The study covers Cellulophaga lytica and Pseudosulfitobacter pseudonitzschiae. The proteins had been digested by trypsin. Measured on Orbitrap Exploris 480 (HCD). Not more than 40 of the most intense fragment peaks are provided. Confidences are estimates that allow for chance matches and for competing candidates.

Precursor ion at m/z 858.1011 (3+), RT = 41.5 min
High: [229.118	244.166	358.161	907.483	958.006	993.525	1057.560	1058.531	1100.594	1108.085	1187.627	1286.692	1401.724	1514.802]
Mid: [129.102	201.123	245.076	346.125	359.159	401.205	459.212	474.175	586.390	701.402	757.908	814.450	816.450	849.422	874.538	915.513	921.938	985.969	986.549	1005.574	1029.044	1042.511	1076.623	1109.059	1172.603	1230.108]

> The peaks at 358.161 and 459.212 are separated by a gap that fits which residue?
Peak-to-peak difference 101.051; matches threonine (T), residue mass 101.048.

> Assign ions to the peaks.
y1-H2O at 129.10; a2 at 201.12; b2 at 229.12; y2 at 244.17; int(DE) at 245.08; int(DET) at 346.13; b3 at 358.16; int(ETGA) at 359.16; int(TGEI) at 401.21; b4 at 459.21; y5 at 586.39; y14 2+ at 757.91; y15 2+ at 814.45; y7 at 816.45; y17 2+ at 907.48; y8 at 915.51; y18 2+ at 958.01; y9 at 986.55; y19 2+ at 993.53; y20 2+ at 1029.04; y21 2+ at 1057.56; y10 at 1100.59; y22 2+ at 1108.09; y23 2+ at 1172.60; y11 at 1187.63; y24 2+ at 1230.11; y12 at 1286.69; y13 at 1401.72; y14 at 1514.80

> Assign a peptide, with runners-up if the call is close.
IDETGAATGEIIDVSNAVDDLTKPK (0.90)

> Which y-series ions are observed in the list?
y2, y5, y7, y8, y9, y10, y11, y12, y13, y14, y15, y17, y18, y19, y20, y21, y22, y23 and y24.

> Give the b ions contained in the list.
b2, b3 and b4.